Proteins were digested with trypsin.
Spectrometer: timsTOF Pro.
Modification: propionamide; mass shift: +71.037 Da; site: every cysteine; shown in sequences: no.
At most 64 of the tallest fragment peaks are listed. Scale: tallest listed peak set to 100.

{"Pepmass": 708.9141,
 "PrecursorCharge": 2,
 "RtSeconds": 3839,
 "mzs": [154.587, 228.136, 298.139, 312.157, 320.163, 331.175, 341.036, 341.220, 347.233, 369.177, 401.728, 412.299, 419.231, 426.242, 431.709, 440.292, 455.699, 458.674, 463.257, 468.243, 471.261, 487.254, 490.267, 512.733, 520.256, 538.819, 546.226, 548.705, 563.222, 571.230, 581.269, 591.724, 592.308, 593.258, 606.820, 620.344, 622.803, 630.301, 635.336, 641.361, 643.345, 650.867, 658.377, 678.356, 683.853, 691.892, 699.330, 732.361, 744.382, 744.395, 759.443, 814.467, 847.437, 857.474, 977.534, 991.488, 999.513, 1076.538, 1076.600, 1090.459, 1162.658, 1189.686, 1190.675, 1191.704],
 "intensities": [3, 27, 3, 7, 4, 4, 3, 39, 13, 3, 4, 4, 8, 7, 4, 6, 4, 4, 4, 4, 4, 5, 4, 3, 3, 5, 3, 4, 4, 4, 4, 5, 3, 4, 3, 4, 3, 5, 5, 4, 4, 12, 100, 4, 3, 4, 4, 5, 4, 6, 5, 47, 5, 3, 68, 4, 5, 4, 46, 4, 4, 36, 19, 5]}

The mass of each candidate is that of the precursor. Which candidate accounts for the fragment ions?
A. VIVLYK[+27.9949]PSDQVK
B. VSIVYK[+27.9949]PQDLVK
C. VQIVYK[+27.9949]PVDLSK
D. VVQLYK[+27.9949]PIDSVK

Which one? C, VQIVYK[+27.9949]PVDLSK.

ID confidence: 0.90
Peak assignments:
347.233 y(3)
658.377 y(6)
814.467 y(7)
977.534 y(8)
1076.600 y(9)
1189.686 y(10)
228.136 b(2)
341.220 b(3)
440.292 b(4)
759.443 b(6)
641.361 y(6)-NH3
650.867 y(11)-NH3++
312.157 PVD internal
320.163 YK[+27.9949] internal
419.231 VYK[+27.9949] internal